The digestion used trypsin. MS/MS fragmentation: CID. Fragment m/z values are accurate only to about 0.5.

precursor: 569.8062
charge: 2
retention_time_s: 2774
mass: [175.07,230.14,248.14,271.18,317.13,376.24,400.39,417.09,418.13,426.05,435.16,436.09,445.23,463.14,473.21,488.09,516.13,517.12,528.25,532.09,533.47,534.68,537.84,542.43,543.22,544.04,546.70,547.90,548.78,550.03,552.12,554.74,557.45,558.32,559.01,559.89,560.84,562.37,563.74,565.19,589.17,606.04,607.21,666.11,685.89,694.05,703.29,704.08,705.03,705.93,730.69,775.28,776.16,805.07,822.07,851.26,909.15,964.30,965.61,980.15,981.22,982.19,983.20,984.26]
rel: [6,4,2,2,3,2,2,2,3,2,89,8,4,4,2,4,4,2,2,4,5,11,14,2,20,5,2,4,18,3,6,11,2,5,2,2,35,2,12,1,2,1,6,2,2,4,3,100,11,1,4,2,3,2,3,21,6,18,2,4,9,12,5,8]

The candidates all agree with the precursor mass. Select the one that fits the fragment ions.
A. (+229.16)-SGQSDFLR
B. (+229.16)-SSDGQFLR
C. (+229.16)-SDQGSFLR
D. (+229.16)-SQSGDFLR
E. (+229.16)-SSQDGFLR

Option D. How many b and y ions match? 9 for A, 8 for B, 8 for C, 13 for D and 9 for E.

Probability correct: 99%
Annotation:
175.07: y1
435.16: y3
607.21: y5
317.13: b1
445.23: b2
704.08: b5
851.26: b6
964.30: b7
418.13: y3-NH3
560.84: prec-H2O++
436.09: y3 M+1
705.03: b5 M+1